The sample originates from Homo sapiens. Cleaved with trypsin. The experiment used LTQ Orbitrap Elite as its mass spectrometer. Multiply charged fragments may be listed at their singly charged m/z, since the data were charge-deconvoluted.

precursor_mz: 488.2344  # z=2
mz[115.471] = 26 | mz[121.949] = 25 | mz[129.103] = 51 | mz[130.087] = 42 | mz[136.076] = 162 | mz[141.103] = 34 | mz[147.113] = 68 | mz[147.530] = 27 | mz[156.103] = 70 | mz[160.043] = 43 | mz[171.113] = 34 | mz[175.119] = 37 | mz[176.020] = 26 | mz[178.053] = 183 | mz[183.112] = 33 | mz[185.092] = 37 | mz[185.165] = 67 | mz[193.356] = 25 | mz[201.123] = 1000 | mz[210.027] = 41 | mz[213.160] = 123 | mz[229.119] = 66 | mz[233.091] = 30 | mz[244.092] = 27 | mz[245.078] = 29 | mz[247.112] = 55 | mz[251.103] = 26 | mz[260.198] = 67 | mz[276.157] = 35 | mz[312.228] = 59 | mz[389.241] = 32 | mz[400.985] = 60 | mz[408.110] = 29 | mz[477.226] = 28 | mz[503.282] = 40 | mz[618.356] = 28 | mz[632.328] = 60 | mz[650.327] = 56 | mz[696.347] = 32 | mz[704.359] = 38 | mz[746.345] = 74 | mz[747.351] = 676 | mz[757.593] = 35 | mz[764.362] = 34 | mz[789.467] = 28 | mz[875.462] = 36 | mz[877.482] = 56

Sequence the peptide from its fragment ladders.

For the precursor at m/z 488.2344 in charge state 2+, the neutral mass is 974.454 Da.

y-ion series, C-terminus onward, starting at 19.018 (water plus a proton):
y1 147.113: +128.095 = K
y2 260.198: +113.085 = L/I
y3 389.241: +129.043 = E
y4 503.282: +114.041 = N
y5 632.328: +129.046 = E
y6 747.351: +115.023 = D
Between the last y ion and the whole peptide (MH+): 228.11 = possibly D + L/I, or E + V, or M + P (order not shown)

From these steps alone: <228.11>DENELK. Read L as L or I.

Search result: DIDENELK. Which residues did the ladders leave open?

228.11 Da is DI, whose residues add up to 228.111.
Total: 974.456 Da calculated, 974.454 Da from the precursor.

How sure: very high, 99%
Assignments: 147.113 -> y1+; 260.198 -> y2+; 389.241 -> y3+; 503.282 -> y4+; 632.328 -> y5+; 747.351 -> y6+; 229.119 -> b2+; 129.103 -> y1-H2O+; 130.087 -> y1-NH3+; 201.123 -> a2+; 244.092 -> internal-EN; 245.078 -> internal-DE